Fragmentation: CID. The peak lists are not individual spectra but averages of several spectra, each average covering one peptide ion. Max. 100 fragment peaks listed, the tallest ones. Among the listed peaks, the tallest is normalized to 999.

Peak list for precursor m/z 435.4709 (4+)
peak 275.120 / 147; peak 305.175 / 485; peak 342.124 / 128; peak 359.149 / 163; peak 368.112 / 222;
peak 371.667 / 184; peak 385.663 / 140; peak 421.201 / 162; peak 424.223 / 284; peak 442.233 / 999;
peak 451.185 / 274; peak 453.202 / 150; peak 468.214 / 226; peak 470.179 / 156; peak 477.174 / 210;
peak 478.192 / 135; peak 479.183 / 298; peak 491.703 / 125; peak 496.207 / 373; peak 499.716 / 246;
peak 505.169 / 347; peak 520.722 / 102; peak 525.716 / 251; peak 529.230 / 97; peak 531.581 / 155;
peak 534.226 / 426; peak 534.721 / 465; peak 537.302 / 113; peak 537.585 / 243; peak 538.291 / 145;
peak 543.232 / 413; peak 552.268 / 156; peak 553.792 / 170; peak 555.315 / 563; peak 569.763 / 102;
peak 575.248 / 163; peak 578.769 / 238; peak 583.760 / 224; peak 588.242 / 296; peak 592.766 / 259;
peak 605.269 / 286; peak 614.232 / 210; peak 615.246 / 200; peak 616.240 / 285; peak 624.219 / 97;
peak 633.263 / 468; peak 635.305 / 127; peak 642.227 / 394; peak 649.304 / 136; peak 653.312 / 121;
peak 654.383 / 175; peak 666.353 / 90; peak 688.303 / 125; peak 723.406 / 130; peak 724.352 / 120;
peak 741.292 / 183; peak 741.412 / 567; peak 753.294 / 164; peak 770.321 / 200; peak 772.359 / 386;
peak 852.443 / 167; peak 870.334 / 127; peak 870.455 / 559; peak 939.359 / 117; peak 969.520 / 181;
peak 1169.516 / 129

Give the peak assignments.
y3 = 305.175, y4 = 442.233, y5 = 555.315, y6 = 654.383, y7 = 741.412, y8 = 870.455, y9 = 969.520, y10++ = 553.792, y14+++ = 537.585, b3 = 359.149, b4 = 496.207, b5 = 633.263, b6 = 770.321, b6++ = 385.663, b8++ = 499.716, b9++ = 543.232, b10++ = 592.766, b11++ = 649.304, b14+++ = 531.581, y4-H2O = 424.223, y5-H2O = 537.302, y5-NH3 = 538.291, y7-H2O = 723.406, y8-H2O = 852.443, b3-NH3 = 342.124, b4-H2O = 478.192, b4-NH3 = 479.183, b5-NH3 = 616.240, b6-NH3 = 753.294, b9-H2O++ = 534.226, b9-NH3++ = 534.721, b10-H2O++ = 583.760, a4 = 468.214, a5 = 605.269, internal HH = 275.120, internal DDH = 368.112, internal HVES = 453.202, internal DDHH = 505.169

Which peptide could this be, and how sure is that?
KDDHHHVESVLHSAK
Chance of being right: 99%

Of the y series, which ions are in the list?
y3, y4, y5, y6, y7, y8, y9, y10 and y14.

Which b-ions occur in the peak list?
b3, b4, b5, b6, b8, b9, b10, b11 and b14.